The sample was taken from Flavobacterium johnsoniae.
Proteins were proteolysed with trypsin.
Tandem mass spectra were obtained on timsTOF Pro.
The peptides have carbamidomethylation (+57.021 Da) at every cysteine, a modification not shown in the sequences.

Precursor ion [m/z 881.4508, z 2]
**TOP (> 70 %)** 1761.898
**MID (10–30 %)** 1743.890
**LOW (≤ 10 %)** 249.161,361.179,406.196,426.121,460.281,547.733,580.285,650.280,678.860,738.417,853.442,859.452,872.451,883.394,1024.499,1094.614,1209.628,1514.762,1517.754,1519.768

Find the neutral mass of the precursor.
The expression (m/z − 1.00728) × 2 evaluates to 1760.887 Da.

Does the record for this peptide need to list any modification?
No, there is none to report.

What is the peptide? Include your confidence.
EIYFDKLDYVLDTK [99%]

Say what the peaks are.
738.417 → y6
853.442 → y7
1094.614 → y9
1209.628 → y10
678.860 → y11++
1519.768 → y12
406.196 → b3
1024.499 → b8
1514.762 → b12
650.280 → b5-H2O
872.451 → precursor-H2O++
1761.898 → precursor

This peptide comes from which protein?
DUF4403 family protein (SAMN05444388_101247, A0A1M5G568), residues 365 to 378; number of other genes with the same peptide: 1.

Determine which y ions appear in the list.
y6, y7, y9, y10, y11 and y12.

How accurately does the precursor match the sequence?
Calculated m/z: 881.4509; error: -0.1 ppm.

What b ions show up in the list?
b3, b8 and b12.